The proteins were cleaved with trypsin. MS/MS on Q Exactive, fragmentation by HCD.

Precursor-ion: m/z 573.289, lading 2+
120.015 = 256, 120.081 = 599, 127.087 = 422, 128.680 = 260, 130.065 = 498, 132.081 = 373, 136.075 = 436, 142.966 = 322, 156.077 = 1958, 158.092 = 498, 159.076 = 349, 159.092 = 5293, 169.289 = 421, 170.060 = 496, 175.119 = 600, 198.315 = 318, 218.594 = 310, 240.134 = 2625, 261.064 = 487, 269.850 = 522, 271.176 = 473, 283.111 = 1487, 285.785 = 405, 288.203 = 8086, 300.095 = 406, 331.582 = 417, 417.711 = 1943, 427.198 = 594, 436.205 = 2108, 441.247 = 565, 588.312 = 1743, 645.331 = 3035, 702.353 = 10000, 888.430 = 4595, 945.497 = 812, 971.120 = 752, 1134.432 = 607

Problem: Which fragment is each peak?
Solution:
y1-NH3 158.09
b2 159.08
immonium W 159.09
y1 175.12
b3-H2O 240.13
y2-NH3 271.18
y2 288.20
y9-NH3(2+) 436.21
y6 588.31
y7 645.33
y8 702.35
y9 888.43

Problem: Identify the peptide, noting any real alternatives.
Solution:
#1 GTVWGGGGADLR: near certain, 99%

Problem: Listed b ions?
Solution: b2.

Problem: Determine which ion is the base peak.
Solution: At m/z 702.353 the ion is y8, which denotes the last 8 residues (GGGGADLR), charge 1+.

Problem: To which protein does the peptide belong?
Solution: Uncharacterized protein (THSYN_22180, A0A2K8UCR7), residues 442 to 453.

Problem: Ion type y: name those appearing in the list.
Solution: y1, y2, y6, y7, y8 and y9.